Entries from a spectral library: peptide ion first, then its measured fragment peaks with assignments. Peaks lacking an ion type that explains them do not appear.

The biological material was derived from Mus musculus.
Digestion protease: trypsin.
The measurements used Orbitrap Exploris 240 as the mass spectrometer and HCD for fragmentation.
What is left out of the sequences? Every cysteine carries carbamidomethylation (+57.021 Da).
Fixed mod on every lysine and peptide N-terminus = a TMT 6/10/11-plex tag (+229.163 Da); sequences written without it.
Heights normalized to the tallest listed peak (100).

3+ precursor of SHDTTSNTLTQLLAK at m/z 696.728
* 110.071 (24.80) Imm-H
* 230.114 (14.99) internal TQ
* 230.170 (59.78) tag ion
* 376.276 (64.62) y1
* 377.190 (13.30) b5-H2O²⁺
* 386.195 (11.59) b5²⁺
* 420.706 (18.05) b6-H2O²⁺
* 447.313 (100.00) y2
* 477.727 (23.00) b7-H2O²⁺
* 486.733 (29.01) b7²⁺
* 528.251 (72.29) b8-H2O²⁺
* 537.256 (47.98) b8²⁺
* 560.397 (94.98) y3
* 569.288 (26.50) b3
* 635.317 (21.01) b10-H2O²⁺
* 670.336 (16.78) b4
* 673.480 (33.68) y4
* 771.385 (15.07) b5
* 784.515 (11.45) y5-NH3
* 801.539 (14.50) y5
* 840.407 (11.23) b6-H2O
* 858.415 (13.13) b6
* 902.586 (20.16) y6
* 972.459 (16.51) b7
Posterior probability: 99%

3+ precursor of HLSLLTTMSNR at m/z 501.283
* 158.092 (8.50) y1-NH3
* 175.119 (20.67) y1
* 230.170 (21.37) tag ion
* 240.660 (12.05) b2²⁺
* 272.135 (8.20) y2-NH3
* 275.171 (53.91) b3-H2O²⁺
* 284.176 (55.66) b3²⁺
* 331.713 (14.77) b4-H2O²⁺
* 339.234 (9.41) a1
* 340.718 (11.91) b4²⁺
* 359.167 (10.41) y3-NH3
* 367.229 (67.87) b1
* 376.194 (27.00) y3
* 480.313 (34.99) b2
* 490.206 (7.43) y4-NH3
* 507.234 (46.00) y4
* 539.349 (6.48) a3
* 549.334 (57.13) b3-H2O
* 567.345 (93.51) b3
* 608.281 (59.13) y5
* 652.434 (16.30) a4
* 662.418 (21.22) b4-H2O
* 680.428 (55.03) b4
* 691.318 (6.27) y6-H2O
* 709.328 (100.00) y6
* 793.513 (10.11) b5
* 804.402 (7.65) y7-H2O
* 822.412 (24.84) y7
Posterior probability: 99%

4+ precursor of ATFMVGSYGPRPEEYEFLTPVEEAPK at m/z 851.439
* 120.080 (42.19) Imm-F
* 136.075 (11.77) Imm-Y
* 169.133 (30.64) internal PV-CO
* 197.128 (17.81) internal PV
* 230.169 (16.88) tag ion
* 237.167 (7.75) y2²⁺
* 301.206 (5.71) b1
* 326.170 (11.77) internal PVE
* 376.275 (16.37) y1
* 402.254 (4.67) b2
* 455.212 (7.98) internal PVEE
* 473.328 (100.00) y2
* 499.789 (5.84) y7²⁺
* 526.250 (4.68) internal PVEEA
* 544.365 (22.03) y3
* 549.322 (7.01) b3
* 673.407 (15.65) y4
* 680.363 (12.30) b4
* 779.431 (7.98) b5
* 802.449 (23.11) y5
* 876.433 (14.44) b14²⁺
* 901.518 (5.95) y6
* 923.484 (4.36) b7
* 957.965 (10.66) b15²⁺
* 998.570 (23.54) y7
* 1022.485 (60.69) b16²⁺
* 1096.020 (31.27) b17²⁺
* 1152.562 (11.65) b18²⁺
* 1194.081 (7.39) b19-H2O²⁺
* 1194.582 (13.84) b19-NH3²⁺
* 1203.086 (6.79) b19²⁺
* 1203.588 (11.27) b19²⁺ M+1
Posterior probability: 99%

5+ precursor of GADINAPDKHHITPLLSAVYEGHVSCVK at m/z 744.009
* 110.071 (100.00) Imm-H
* 136.076 (14.50) Imm-Y
* 183.149 (12.47) internal PL-CO
* 211.144 (9.11) internal PL
* 230.169 (22.12) tag ion
* 376.275 (18.56) y1
* 473.256 (24.81) b3
* 475.344 (9.28) y2
* 493.277 (12.84) b10³⁺
* 538.963 (32.67) b11³⁺
* 576.658 (11.37) b12³⁺
* 610.341 (16.10) b13³⁺
* 635.375 (14.22) y3
* 670.882 (13.71) b9²⁺
* 680.384 (11.17) b15³⁺
* 700.382 (13.45) b5
* 722.407 (64.77) y4
* 739.413 (43.12) b10²⁺
* 770.770 (10.37) b18³⁺
* 771.421 (11.56) b6
* 782.903 (9.06) y12²⁺
* 807.941 (12.19) b11²⁺
* 821.474 (25.81) y5
* 944.513 (8.97) y15²⁺
* 983.497 (9.77) b8
* 1015.556 (14.45) y7
* 1144.599 (9.06) y8
* 1307.661 (12.96) y9
Posterior probability: 99%

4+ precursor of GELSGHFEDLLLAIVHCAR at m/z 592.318
* 110.071 (37.26) Imm-H
* 120.081 (6.18) Imm-F
* 175.119 (5.35) y1
* 237.134 (2.67) internal VH
* 246.156 (2.59) y2
* 272.126 (13.06) y4²⁺
* 298.096 (2.75) internal HC
* 321.660 (4.18) y5²⁺
* 358.161 (2.44) internal EDL
* 389.160 (2.94) y3-NH3
* 392.145 (4.59) internal FED
* 405.719 (15.50) b6²⁺
* 406.186 (11.16) y3
* 416.234 (3.59) b2
* 479.253 (6.65) b7²⁺
* 526.217 (3.58) y4-NH3
* 529.318 (2.99) b3
* 543.245 (31.32) y4
* 543.774 (11.76) b8²⁺
* 601.287 (100.00) b9²⁺
* 616.350 (4.67) b4
* 642.313 (26.51) y5
* 655.361 (2.27) b5-H2O
* 657.829 (45.53) b10²⁺
* 673.371 (21.61) b5
* 714.371 (15.54) b11²⁺
* 755.398 (12.68) y6
* 770.913 (3.22) b12²⁺
* 810.430 (5.93) b6
* 826.434 (17.43) y7
* 939.518 (8.12) y8
* 1052.601 (2.19) y9
Posterior probability: 99%